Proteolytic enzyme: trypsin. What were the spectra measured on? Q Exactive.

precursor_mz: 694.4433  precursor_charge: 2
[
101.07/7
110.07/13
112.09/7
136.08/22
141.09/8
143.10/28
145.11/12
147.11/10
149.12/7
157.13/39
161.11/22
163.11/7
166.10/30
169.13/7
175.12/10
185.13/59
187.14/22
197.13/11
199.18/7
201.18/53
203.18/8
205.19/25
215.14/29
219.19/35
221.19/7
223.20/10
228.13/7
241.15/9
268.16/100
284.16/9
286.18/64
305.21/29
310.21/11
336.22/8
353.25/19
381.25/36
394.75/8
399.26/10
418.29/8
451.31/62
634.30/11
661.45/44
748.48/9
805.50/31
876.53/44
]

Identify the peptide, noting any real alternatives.
ALTLIAGSPLK[iTRAQ8plex], confident, 99%

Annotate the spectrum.
451.31 y1 +K[iTRAQ8plex] | 661.45 y3 +PL | 748.48 y4 +S | 805.50 y5 +G | 876.53 y6 +A | 185.13 b2 +AL | 286.18 b3 +T | 399.26 b4 +L | 394.75 y5-NH3 2+ | 268.16 b3-H2O | 381.25 b4-H2O | 157.13 a2 | 187.14 internal LT-CO | 197.13 internal LT-H2O | 215.14 internal LT

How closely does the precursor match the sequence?
The m/z calculates to 694.4449, so the error is -2.3 ppm.

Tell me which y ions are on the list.
y1, y3, y4, y5 and y6.

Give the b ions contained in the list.
b2, b3 and b4.